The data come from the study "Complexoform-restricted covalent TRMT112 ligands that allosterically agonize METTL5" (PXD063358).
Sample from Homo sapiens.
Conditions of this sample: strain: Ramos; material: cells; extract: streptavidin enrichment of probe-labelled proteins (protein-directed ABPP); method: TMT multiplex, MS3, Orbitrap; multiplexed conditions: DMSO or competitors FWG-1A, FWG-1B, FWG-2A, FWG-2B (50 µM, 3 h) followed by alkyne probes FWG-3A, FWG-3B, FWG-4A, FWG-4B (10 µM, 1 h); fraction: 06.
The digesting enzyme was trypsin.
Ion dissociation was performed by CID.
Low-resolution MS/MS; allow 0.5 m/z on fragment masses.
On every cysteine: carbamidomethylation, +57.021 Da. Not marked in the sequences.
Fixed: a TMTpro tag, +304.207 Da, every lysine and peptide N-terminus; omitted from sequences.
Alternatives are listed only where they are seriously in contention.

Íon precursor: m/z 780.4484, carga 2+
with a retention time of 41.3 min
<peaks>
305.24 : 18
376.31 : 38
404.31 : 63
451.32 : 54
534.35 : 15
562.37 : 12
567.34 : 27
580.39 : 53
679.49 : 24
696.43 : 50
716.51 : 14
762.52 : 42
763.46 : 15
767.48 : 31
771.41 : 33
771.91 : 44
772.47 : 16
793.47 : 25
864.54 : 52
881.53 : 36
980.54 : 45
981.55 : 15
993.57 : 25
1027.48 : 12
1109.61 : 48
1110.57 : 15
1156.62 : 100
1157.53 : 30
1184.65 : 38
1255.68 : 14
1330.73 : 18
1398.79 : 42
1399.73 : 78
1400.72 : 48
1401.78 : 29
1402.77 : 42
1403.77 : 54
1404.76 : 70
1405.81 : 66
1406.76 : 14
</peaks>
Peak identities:
ion	m/z
a1+	376.31
b1+	404.31
y1+	451.32
y2-H2O+	562.37
b2+	567.34
y2+	580.39
y3+	679.49
b3+	696.43
b4+	767.48
prec-H2O++	771.41
y4+	793.47
y5+	864.54
b5+	881.53
b6+	980.54
b6+ M+1	981.55
y6+	993.57
b7+	1109.61
b7+ M+1	1110.57
y7+	1156.62
y7+ M+1	1157.53
Top hit: VYEANVEK [99%]
Molecular formula: C58[13C]14H116N12[15N]4O21
Theoretical neutral mass: 1558.8852 Da
Bonds covered: 7 of 7
From protein: Arf-GAP with coiled-coil, ANK repeat and PH domain-containing protein 2 (ACAP2, Q15057)
Residues: 478-485
Species: Homo sapiens
Residues the ladder does not order: none